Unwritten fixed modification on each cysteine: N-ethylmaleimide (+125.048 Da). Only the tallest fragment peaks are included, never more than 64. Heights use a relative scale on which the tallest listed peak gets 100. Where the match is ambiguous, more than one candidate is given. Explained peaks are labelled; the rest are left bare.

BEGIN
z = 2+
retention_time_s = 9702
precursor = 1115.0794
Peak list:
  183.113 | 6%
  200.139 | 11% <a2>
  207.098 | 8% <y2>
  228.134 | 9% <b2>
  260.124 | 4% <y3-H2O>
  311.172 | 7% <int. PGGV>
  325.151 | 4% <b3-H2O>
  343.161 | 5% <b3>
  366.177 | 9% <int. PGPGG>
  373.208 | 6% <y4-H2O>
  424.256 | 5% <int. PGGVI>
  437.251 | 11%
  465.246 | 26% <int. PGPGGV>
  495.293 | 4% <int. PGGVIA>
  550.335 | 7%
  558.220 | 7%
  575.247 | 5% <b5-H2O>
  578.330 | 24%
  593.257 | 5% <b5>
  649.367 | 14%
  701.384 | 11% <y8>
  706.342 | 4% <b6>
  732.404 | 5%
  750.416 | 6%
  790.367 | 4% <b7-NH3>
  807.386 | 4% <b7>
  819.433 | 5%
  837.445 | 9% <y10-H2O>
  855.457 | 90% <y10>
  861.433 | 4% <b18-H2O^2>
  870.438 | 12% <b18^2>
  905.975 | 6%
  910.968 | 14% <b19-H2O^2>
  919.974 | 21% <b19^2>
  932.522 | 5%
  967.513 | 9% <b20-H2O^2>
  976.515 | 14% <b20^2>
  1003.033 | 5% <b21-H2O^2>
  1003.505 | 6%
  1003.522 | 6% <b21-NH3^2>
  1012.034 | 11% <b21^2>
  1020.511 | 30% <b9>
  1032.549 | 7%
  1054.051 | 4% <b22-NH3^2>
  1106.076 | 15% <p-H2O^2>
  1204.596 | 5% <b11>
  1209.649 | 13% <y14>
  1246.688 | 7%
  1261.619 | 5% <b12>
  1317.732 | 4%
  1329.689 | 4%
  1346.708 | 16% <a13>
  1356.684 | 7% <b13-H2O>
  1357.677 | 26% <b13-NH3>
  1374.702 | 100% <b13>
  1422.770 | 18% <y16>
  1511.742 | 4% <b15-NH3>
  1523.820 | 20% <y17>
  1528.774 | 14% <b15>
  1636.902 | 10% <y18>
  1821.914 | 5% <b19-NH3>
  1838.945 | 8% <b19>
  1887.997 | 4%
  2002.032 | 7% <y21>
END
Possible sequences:
#1 QVDSYLTGRPSGLPGPGGVIATS (99%)
Chemical formula: C97H157N27O33 | Calculated mass: 2228.1437 Da | Precursor mass error: +0.2 ppm | Intensity explained: 83% | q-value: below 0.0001 | Order not shown by the fragments: Q1-V2, S4-Y5, G8-R9, P10-S11, P14-G15, P16-G18, T22-S23

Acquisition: Sample origin: Drosophila melanogaster. Sample details: strain: S2R+; material: cells; genotype: control knockdown (lacZ dsRNA). Digestion enzyme: trypsin. Instrument: Q Exactive Plus; fragmentation: HCD.